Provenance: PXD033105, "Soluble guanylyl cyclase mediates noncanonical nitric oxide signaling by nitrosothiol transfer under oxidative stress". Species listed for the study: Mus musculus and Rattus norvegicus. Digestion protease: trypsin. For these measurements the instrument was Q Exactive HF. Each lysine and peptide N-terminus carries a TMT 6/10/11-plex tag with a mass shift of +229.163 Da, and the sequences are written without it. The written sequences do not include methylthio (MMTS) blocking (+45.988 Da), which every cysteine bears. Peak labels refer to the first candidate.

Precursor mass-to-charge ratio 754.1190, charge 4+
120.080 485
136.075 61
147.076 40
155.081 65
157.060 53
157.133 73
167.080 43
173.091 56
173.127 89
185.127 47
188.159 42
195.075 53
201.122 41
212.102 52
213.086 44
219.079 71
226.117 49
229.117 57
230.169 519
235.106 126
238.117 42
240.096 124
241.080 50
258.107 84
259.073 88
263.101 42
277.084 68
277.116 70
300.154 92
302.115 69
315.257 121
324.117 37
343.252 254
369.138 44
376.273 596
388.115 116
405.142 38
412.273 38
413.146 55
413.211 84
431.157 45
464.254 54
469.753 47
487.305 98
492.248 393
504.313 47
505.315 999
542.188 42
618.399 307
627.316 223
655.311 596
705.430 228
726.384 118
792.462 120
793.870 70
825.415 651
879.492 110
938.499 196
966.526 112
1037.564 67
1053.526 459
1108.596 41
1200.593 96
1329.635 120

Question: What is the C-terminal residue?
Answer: Lysine [K].

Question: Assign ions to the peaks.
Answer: 376.273 y1, 505.315 y2, 618.399 y3, 705.430 y4, 792.462 y5, 879.492 y6, 966.526 y7, 1037.564 y8, 1108.596 y9, 343.252 b1, 492.248 b2, 655.311 b3, 825.415 b5, 938.499 b6, 1053.526 b7, 1200.593 b8, 1329.635 b9, 487.305 y2-H2O, 315.257 a1, 464.254 a2, 627.316 a3, 155.081 int. AT-H2O, 157.133 int. AL-CO, 173.091 int. AT, 173.127 int. SL-CO, 185.127 int. AL, 201.122 int. SL, 219.079 int. M(ox)A, 229.117 int. LD, 235.106 int. DF-CO, 240.096 int. EQ-H2O, 258.107 int. EQ, 259.073 int. EM(ox)-H2O, 263.101 int. DF, 277.084 int. EM(ox), 277.116 int. FE, 300.154 int. ALD, 405.142 int. QEM(ox), 120.080 imm(F), 136.075 imm(Y), 230.169 tag ion

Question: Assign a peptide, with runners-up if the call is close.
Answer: LCYVALDFEQEM(ox)ATAASSSSLEK - firm